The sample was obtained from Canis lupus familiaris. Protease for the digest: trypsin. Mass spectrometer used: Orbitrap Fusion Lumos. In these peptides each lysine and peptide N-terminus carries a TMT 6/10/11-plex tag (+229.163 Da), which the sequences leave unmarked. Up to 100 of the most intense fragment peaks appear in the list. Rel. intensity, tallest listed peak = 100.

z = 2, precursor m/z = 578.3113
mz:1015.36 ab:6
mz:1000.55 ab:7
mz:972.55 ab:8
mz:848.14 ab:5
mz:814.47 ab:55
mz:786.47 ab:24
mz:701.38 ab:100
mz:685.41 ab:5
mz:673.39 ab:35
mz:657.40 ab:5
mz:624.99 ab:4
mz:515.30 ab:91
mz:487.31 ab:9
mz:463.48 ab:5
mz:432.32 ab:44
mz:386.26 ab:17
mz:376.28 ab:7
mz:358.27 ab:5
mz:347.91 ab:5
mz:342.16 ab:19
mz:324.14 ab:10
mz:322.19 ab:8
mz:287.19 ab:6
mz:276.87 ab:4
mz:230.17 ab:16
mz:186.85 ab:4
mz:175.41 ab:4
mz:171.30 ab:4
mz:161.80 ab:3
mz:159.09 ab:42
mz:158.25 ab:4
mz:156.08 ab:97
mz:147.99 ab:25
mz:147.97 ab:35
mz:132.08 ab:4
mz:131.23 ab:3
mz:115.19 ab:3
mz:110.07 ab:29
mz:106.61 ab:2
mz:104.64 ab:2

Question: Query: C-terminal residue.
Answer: Histidine (H)

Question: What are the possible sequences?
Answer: GVEWLWH
Probability: 0.99

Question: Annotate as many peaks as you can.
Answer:
- immonium H, 110.07
- y1, 156.08
- immonium W, 159.09
- intact tag, 230.17
- b1, 287.19
- y2-H2O, 324.14
- y2, 342.16
- a2, 358.27
- b2, 386.26
- a3, 487.31
- b3, 515.30
- a4, 673.39
- b4, 701.38
- a5, 786.47
- b5, 814.47
- a6, 972.55
- b6, 1000.55

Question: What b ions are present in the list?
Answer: b1, b2, b3, b4, b5 and b6.

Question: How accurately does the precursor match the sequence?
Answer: Theoretical m/z = 578.3111, thus error = +0.4 ppm.

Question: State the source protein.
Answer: Plakophilin-2 (PKP2, A0A8C0PIH0), residues 689 to 695 (other genes whose proteins hold it: 2).